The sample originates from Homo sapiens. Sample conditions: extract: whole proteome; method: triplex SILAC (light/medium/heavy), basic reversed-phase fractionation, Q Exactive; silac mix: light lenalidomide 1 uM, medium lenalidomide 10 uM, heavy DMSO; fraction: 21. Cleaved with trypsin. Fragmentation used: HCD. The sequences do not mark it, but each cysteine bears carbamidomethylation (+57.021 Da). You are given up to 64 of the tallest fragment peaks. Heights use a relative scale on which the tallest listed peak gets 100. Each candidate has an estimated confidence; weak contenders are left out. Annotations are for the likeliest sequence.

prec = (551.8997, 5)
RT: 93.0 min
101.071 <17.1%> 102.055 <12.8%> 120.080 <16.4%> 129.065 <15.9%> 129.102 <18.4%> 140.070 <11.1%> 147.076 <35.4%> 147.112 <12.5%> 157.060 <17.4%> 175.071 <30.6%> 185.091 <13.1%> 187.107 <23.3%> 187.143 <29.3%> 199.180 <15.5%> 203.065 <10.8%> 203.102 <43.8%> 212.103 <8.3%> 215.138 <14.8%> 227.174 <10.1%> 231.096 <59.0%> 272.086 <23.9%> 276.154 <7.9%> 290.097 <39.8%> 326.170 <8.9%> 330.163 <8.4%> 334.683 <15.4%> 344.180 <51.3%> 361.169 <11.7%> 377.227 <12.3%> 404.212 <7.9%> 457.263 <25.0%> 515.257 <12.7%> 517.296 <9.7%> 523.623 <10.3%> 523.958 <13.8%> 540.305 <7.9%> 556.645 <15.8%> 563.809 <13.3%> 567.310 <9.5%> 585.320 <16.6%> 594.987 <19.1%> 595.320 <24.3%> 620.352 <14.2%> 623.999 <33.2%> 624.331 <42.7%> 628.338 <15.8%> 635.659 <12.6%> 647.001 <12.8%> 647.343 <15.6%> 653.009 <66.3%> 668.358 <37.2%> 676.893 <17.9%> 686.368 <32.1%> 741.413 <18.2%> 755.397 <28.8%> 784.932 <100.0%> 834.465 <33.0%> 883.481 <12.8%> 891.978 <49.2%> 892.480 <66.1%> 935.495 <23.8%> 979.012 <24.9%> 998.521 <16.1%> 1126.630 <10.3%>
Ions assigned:
| m/z | ion |
|---|---|
| 784.932 | y13++ |
| 653.009 | y17+++ |
| 892.480 | y15++ isotope |
| 231.096 | b2 |
| 344.180 | b3 |
| 891.978 | y15++ |
| 203.102 | a2 |
| 624.331 | y16+++ isotope |
| 290.097 | int. SSD |
| 668.358 | b6-H2O |
| 147.076 | int. SS-CO |
| 623.999 | y16+++ |
| 834.465 | y14++ |
| 686.368 | b6 |
| 175.071 | int. SS |
| 187.143 | int. TL-CO |
| 755.397 | y6 |
| 457.263 | b4 |
| 979.012 | y17++ |
| 595.320 | y15+++ isotope |
| 272.086 | int. SSD-H2O |
| 935.495 | y16++ |
| 187.107 | int. VS |
| 594.987 | y15+++ |
| 129.102 | y1-H2O |
| 741.413 | y12++ |
| 676.893 | y11++ |
| 157.060 | int. SS-H2O |
| 101.071 | imm Q |
| 585.320 | b5 |
| 998.521 | y8 |
| 556.645 | y14+++ |
| 199.180 | int. LL-CO |
| 215.138 | int. TL |
| 620.352 | y10++ |
| 523.958 | y13+++ isotope |
| 563.809 | y9++ |
| 102.055 | imm E |
| 147.112 | y1 |
| 203.065 | int. SD |
| 523.623 | y13+++ |
| 227.174 | int. LL |
| 517.296 | y4 |
| 567.310 | b5-H2O |
| 326.170 | b3-H2O |
| 330.163 | int. SEL |
| 276.154 | y2 |
| 404.212 | y3 |
Top hit: TELLQTLSSDVSELLKDKTHLQEK [0.99]
Modifications: none
Formula: C119H203N31O43
Calculated mass: 2754.4651 Da
Explained intensity: 86%
Bonds covered: 20 of 23
Observed mass: 2754.462 Da
Order not fixed by the main ion series: T1-E2, D17-K18, T19-H20